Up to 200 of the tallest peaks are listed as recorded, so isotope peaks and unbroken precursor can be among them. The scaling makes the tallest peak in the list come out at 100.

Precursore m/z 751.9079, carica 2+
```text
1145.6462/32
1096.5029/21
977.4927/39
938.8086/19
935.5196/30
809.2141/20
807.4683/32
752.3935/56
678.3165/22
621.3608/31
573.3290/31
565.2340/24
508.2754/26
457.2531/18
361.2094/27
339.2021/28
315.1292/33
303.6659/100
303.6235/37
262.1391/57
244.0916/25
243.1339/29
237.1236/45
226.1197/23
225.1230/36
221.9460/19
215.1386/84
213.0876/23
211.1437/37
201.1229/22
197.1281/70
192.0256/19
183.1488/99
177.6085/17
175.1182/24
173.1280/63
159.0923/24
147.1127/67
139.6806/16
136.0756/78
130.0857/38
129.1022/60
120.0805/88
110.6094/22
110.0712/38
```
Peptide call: ELDPIQK[+58.0055]LFVDK, more likely than not
Neutral mass: 1501.801 Da
Ions assigned: 147.1127 (y1), 262.1391 (y2), 361.2094 (y3), 508.2754 (y4), 621.3608 (y5), 807.4683 (y6), 935.5196 (y7), 1145.6462 (y9), 573.3290 (y9²⁺), 243.1339 (b2), 129.1022 (y1-H2O), 130.0857 (y1-NH3), 225.1230 (b2-H2O), 215.1386 (a2), 339.2021 (internal-PIQ), 120.0805 (immonium F)

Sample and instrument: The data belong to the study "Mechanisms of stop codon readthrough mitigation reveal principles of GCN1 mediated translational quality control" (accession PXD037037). Species listed for the study: Caenorhabditis elegans and Homo sapiens. The proteins were cleaved with trypsin. The fragmentation method was HCD, and the measurements were made on Q Exactive HF.